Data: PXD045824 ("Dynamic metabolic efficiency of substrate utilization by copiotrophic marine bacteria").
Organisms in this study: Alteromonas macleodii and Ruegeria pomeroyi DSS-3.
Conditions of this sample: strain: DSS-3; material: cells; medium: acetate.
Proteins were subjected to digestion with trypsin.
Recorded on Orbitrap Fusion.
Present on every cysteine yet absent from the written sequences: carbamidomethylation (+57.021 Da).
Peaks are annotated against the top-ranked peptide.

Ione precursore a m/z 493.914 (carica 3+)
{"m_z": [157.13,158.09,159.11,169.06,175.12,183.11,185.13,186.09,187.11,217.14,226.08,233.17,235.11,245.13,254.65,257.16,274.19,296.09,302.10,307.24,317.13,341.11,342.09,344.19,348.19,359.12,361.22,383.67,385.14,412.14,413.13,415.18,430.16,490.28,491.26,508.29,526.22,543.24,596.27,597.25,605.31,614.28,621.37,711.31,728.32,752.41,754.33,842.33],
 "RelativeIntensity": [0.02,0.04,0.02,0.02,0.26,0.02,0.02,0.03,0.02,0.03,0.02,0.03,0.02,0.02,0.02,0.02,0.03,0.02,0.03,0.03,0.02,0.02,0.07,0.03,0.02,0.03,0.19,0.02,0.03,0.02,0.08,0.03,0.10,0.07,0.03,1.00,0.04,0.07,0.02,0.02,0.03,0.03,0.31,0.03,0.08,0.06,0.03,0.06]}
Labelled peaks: 175.12 -> y1 | 274.19 -> y2 | 361.22 -> y3 | 508.29 -> y4 | 254.65 -> y4++ | 621.37 -> y5 | 752.41 -> y6 | 359.12 -> b3 | 430.16 -> b4 | 543.24 -> b5 | 614.28 -> b6 | 728.32 -> b7 | 158.09 -> y1-NH3 | 257.16 -> y2-NH3 | 344.19 -> y3-NH3 | 490.28 -> y4-H2O | 491.26 -> y4-NH3 | 226.08 -> b2-H2O | 341.11 -> b3-H2O | 342.09 -> b3-NH3 | 412.14 -> b4-H2O | 413.13 -> b4-NH3 | 526.22 -> b5-NH3 | 596.27 -> b6-H2O | 597.25 -> b6-NH3 | 842.33 -> b8-NH3 | 157.13 -> AL-CO internal | 159.11 -> SV-CO internal | 185.13 -> AL internal | 186.09 -> AN internal | 187.11 -> SV internal | 217.14 -> MI-CO internal | 235.11 -> FS internal | 245.13 -> MI internal | 302.10 -> DDA internal | 317.13 -> ANM internal | 348.19 -> IFS internal | 415.18 -> DDAL internal
Sequences that fit:
1. QDDALANMIFSVR [high]
Modified residues: none; Elemental formula: C63H102N18O21S; Bonds covered: 10 of 12; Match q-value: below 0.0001; Protein's organism: Ruegeria pomeroyi